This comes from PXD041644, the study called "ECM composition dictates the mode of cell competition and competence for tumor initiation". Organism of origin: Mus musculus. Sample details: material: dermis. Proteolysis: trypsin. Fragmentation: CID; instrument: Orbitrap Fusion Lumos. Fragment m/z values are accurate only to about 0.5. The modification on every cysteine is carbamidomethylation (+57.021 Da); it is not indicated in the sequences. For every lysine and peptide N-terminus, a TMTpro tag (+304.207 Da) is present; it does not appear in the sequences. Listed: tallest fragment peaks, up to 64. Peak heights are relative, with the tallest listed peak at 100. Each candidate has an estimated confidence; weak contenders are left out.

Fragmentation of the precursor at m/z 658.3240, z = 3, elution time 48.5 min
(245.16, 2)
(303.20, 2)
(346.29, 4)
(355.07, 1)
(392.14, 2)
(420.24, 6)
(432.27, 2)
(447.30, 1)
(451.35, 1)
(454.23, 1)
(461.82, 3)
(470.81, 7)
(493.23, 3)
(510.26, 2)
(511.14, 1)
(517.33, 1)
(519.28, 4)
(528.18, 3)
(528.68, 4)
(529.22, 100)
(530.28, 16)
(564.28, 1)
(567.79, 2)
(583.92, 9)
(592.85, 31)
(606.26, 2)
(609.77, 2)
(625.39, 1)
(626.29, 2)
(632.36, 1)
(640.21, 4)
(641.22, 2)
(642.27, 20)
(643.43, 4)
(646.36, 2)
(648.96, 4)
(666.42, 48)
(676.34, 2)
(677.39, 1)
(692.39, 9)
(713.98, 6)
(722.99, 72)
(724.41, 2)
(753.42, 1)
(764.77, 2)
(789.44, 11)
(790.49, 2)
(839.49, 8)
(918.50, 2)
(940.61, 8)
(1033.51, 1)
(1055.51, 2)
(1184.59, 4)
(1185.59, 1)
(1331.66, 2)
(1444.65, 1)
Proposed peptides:
* DSGQFTDEFLPEQR (confident)
Modified residues: only the fixed ones
Elemental formula: C80[13C]7H130N20[15N]2O30
Calculated mass: 1971.9499 Da
Precursor error: +0.1 ppm
Explained intensity: 86%
Precursor neutral mass: 1971.950 Da
Peak labels:
(245.16, 2) <none>
(303.20, 2) <none>
(346.29, 4) <none>
(355.07, 1) <none>
(392.14, 2) <none>
(420.24, 6) <b1>
(432.27, 2) <none>
(447.30, 1) <none>
(451.35, 1) <none>
(454.23, 1) <none>
(461.82, 3) <none>
(470.81, 7) <b6++>
(493.23, 3) <none>
(510.26, 2) <none>
(511.14, 1) <none>
(517.33, 1) <none>
(519.28, 4) <b7-H2O++>
(528.18, 3) <b7++>
(528.68, 4) <none>
(529.22, 100) <y4>
(530.28, 16) <y4 M+1>
(564.28, 1) <none>
(567.79, 2) <none>
(583.92, 9) <b8-H2O++>
(592.85, 31) <b8++>
(606.26, 2) <none>
(609.77, 2) <none>
(625.39, 1) <none>
(626.29, 2) <none>
(632.36, 1) <none>
(640.21, 4) <none>
(641.22, 2) <none>
(642.27, 20) <y5>
(643.43, 4) <y5 M+1>
(646.36, 2) <none>
(648.96, 4) <none>
(666.42, 48) <b9++>
(676.34, 2) <none>
(677.39, 1) <none>
(692.39, 9) <b4>
(713.98, 6) <b10-H2O++>
(722.99, 72) <b10++>
(724.41, 2) <none>
(753.42, 1) <none>
(764.77, 2) <none>
(789.44, 11) <y6>
(790.49, 2) <y6 M+1>
(839.49, 8) <b5>
(918.50, 2) <y7>
(940.61, 8) <b6>
(1033.51, 1) <y8>
(1055.51, 2) <b7>
(1184.59, 4) <b8>
(1185.59, 1) <b8 M+1>
(1331.66, 2) <b9>
(1444.65, 1) <none>